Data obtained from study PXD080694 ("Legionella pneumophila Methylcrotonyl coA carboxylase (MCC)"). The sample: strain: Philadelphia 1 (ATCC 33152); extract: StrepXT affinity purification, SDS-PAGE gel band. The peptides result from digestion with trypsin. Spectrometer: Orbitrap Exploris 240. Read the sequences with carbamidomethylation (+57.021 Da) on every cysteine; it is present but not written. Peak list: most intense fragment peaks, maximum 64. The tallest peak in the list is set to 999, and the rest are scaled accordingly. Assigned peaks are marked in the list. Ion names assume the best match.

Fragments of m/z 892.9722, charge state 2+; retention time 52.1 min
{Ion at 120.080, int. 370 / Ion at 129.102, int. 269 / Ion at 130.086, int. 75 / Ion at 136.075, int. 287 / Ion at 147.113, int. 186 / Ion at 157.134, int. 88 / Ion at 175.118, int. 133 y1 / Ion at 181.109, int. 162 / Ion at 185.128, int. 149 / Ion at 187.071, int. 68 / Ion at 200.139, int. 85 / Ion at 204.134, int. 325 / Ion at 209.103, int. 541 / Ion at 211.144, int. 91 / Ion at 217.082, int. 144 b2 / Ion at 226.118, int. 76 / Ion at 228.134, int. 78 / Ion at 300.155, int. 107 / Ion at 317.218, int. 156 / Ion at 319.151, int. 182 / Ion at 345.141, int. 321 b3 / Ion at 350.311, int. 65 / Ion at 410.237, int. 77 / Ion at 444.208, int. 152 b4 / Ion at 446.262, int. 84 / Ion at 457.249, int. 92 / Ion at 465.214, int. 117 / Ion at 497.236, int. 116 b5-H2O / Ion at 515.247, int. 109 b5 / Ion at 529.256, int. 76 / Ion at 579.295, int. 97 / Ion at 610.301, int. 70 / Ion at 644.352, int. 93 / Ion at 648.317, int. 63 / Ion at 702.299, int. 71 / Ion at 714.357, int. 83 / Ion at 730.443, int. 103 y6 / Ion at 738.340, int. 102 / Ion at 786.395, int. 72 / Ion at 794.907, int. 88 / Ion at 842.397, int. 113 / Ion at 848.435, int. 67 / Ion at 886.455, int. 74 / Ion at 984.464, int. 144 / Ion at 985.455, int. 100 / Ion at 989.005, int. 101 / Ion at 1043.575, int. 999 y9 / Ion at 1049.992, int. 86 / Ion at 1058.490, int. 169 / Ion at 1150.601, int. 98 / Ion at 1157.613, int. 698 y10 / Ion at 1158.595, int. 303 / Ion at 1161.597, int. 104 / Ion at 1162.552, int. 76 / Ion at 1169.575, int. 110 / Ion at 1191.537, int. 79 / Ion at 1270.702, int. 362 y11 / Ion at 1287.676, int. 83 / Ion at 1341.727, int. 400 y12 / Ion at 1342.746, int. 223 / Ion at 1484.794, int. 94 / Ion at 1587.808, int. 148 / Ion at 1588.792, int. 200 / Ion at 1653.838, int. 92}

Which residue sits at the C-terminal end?
Arginine (R)

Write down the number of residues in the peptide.
Residues: 16.

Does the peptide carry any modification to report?
No reportable modification.

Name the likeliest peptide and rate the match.
SEQVALNPSEISELIR - 99%

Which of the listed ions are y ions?
y1, y6, y9, y10, y11 and y12.

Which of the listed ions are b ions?
b2, b3, b4 and b5.